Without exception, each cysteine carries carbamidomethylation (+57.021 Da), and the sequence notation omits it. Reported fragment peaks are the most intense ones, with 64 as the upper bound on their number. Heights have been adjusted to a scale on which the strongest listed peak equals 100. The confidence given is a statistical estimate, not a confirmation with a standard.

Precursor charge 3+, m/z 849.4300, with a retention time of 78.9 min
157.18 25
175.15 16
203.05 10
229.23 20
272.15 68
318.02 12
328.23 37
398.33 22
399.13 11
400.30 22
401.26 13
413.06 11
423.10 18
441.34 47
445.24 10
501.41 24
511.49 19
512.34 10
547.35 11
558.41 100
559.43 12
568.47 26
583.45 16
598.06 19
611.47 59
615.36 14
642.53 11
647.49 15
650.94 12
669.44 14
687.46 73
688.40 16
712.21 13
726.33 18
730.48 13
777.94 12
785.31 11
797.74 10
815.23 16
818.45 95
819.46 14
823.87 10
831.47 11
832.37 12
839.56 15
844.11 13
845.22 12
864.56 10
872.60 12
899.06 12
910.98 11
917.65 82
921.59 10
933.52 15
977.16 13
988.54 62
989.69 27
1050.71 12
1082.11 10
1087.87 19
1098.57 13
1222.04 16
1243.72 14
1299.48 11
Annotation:
y(1)-H2O+ 157.18
y(1)+ 175.15
b(2)+ 229.23
y(2)+ 272.15
b(3)+ 328.23
y(3)+ 400.30
b(4)+ 441.34
y(4)+ 501.41
y(5)+ 558.41
y(5)+ 13C 559.43
a(6)+ 583.45
b(12)-H2O++ 598.06
b(6)+ 611.47
y(6)-H2O+ 669.44
y(6)+ 687.46
y(6)+ 13C 688.40
b(7)+ 726.33
b(14)++ 730.48
y(7)+ 818.45
y(7)+ 13C 819.46
b(8)+ 839.56
y(17)++ 910.98
y(8)+ 917.65
b(18)-H2O++ 921.59
y(9)+ 988.54
y(9)+ 13C 989.69
b(11)+ 1098.57
Candidates, best first: {"[Carbamyl]-GKVIGIDLGTTNSCVAVMEGTQPR": "60%", "GK[Carbamyl]VIGIDLGTTNSCVAVMEGTQPR": "25%"}
The fragments leave the site open.
Source protein: Chaperone protein DnaK (dnaK, A9W6R7)
Measured neutral mass: 2545.268 Da

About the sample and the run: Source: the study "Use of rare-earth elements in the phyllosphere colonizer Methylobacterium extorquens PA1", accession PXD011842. The biological material was derived from Methylorubrum extorquens PA1. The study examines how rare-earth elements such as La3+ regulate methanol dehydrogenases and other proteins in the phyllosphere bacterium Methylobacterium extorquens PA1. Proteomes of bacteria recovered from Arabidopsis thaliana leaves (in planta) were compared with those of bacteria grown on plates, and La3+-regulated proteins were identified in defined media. Experimental condition: strain: PA1; material: bacterial cells. Proteins were proteolysed with trypsin. Instrument used: Orbitrap Fusion. Fragmentation used: HCD. Fragment tolerance: 0.5 m/z.